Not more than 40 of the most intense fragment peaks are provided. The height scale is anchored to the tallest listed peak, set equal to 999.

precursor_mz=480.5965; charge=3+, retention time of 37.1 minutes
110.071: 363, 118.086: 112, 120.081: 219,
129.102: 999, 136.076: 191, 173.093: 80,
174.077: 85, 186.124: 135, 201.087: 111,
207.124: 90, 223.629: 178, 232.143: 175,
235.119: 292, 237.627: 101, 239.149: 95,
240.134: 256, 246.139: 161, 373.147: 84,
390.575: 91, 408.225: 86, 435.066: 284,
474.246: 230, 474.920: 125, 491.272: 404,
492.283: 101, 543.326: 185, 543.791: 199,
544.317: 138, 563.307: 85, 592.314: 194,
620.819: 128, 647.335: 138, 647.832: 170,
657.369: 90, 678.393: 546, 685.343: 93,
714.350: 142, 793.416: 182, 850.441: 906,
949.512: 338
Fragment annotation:
mz,ion
110.07,imm(H)
118.09,y1
120.08,b2-H2O(2+)
136.08,imm(Y)
207.12,PH-CO internal
235.12,PH internal
237.63,b4-NH3(2+)
239.15,b2-H2O
240.13,b2-NH3
246.14,b4(2+)
474.25,b4-NH3
474.92,parent-NH3(3+)
491.27,b4
543.79,y9(2+)
592.31,y10(2+)
647.34,y11-H2O(2+)
647.83,y11-NH3(2+)
678.39,y5
793.42,y6
850.44,y7
949.51,y8
Possible peptides:
1. KQPHVGDYRQLV (99%)
PTMs: none
Theoretical neutral mass: 1438.7681 Da
Precursor error: -0.3 ppm
Matched intensity: 62%
Source protein: Proteasome activator complex subunit 1 (PSME1, Q06323)
Position in protein: 190-201
Protein's organism: Homo sapiens
Precursor neutral mass: 1438.768 Da

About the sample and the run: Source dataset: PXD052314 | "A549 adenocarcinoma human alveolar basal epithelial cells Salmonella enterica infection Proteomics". The study's record names Escherichia coli and Homo sapiens. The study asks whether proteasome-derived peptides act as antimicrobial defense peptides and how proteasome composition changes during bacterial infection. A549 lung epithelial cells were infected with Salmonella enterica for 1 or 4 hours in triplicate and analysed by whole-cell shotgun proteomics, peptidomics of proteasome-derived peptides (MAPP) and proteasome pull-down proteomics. Experimental condition: strain: A549; material: cells. No protease was used to prepare these peptides. Recorded with HCD fragmentation (instrument: Orbitrap Exploris 480).